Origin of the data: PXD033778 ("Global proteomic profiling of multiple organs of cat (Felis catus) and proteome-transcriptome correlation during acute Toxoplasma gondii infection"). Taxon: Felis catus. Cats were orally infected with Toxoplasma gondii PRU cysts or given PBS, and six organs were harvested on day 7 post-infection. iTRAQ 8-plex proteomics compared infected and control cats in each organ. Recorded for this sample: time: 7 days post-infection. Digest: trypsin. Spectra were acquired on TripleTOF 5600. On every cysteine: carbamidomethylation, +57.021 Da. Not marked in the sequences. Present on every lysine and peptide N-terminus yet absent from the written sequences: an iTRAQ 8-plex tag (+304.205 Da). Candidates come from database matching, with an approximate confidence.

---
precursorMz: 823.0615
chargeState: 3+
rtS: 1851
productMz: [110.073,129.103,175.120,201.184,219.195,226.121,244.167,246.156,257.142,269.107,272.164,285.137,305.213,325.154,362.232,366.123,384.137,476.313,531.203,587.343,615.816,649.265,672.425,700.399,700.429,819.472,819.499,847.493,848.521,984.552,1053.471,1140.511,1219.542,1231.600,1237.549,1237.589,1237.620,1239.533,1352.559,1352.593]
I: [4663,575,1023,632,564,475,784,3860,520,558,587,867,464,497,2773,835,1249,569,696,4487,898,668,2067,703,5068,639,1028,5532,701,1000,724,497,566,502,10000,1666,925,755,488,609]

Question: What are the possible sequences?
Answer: GPQLFHMDPSGTFVQCDAR
ID confidence: 99%
Could also be: none

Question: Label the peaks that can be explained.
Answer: 110.073 (imm. H); 175.120 (y1); 246.156 (y2); 269.107 (int(HM)); 305.213 (cleaved tag); 362.232 (b1); 531.203 (int(FHMD)); 587.343 (b3); 615.816 (b8^2); 649.265 (y5); 700.429 (b4); 819.499 (a5); 847.493 (b5); 984.552 (b6); 1053.471 (y9); 1140.511 (y10); 1219.542 (y11-H2O); 1237.549 (y11); 1352.593 (y12)

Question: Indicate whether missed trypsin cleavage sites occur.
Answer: None present.

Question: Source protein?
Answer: Proteasome subunit alpha type (PSMA5, A0ABI7ZSV0), residues 150 to 168.